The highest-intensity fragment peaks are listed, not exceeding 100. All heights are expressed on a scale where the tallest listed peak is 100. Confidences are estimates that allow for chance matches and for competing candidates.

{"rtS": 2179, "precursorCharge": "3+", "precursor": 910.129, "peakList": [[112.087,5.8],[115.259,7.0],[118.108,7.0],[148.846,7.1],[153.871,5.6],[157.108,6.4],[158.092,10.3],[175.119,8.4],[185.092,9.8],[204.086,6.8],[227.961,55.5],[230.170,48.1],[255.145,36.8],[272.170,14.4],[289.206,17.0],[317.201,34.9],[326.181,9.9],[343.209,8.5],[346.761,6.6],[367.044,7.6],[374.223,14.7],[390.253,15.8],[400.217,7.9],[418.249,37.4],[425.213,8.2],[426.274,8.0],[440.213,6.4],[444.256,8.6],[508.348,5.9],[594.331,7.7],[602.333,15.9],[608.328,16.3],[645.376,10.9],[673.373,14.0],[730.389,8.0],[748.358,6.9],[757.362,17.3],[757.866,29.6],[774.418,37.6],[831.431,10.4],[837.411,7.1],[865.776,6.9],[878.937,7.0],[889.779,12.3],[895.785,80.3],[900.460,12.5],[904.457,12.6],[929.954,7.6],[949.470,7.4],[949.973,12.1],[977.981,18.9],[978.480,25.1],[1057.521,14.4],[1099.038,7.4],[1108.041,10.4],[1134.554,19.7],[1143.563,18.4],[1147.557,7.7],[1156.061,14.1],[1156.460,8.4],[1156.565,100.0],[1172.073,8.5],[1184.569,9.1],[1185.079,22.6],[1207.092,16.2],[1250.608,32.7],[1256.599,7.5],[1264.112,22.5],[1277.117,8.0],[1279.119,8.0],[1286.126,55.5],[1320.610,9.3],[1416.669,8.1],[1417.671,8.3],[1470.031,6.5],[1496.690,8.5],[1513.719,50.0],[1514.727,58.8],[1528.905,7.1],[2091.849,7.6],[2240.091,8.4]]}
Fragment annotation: {"175.12": "y1+ +R", "272.17": "y2+ +P", "343.21": "y3+ +A", "444.26": "y4+ +T", "831.43": "y9+", "1416.67": "y15+", "1513.72": "y16+ +P", "757.36": "y16++", "878.94": "y18++ +SR", "1156.06": "y24++", "317.20": "b1+ +[TMT6plex]-S", "418.25": "b2+ +T", "602.33": "b4+ +PS", "673.37": "b5+ +A", "774.42": "b6+ +T", "608.33": "b10++", "949.47": "b17++", "977.98": "b18++ +G", "157.11": "y1-H2O+", "158.09": "y1-NH3+", "255.15": "y2-NH3+", "326.18": "y3-NH3+", "1496.69": "y16-NH3+", "748.36": "y16-H2O++", "1147.56": "y24-NH3++", "1099.04": "b21-NH3++", "1134.55": "b22-NH3++", "1184.57": "b23-H2O++", "1185.08": "b23-NH3++", "289.21": "a1+", "390.25": "a2+", "645.38": "a5+", "904.46": "precursor-NH3+++", "112.09": "imm(R-NH3)", "230.17": "intact tag", "757.87": "y16++ 13C", "949.97": "b17++ 13C", "978.48": "b18++ 13C", "1417.67": "y15+ 13C", "1514.73": "y16+ 13C"}
Matches:
* [TMT6plex]-STPSATPTSRPPSGSQEGSATATAPR 99%
Mods: a TMT 6/10/11-plex tag on the N-terminus; Calculated mass: 2727.3627 Da; Bond coverage: 14 of 25; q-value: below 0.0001; Protein match: SD04373p (be, Q8MRG2); Position in protein: 705-730; Neutral mass: 2727.365 Da; Residues the ladder does not order: P3-S4, P7-T8, S9-R10, P12-E17, S19-A22

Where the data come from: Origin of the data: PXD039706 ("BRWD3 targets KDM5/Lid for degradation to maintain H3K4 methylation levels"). Sample origin: Drosophila melanogaster. Protein digestion was performed with trypsin. The measurements used Orbitrap Fusion as the mass spectrometer and HCD for fragmentation.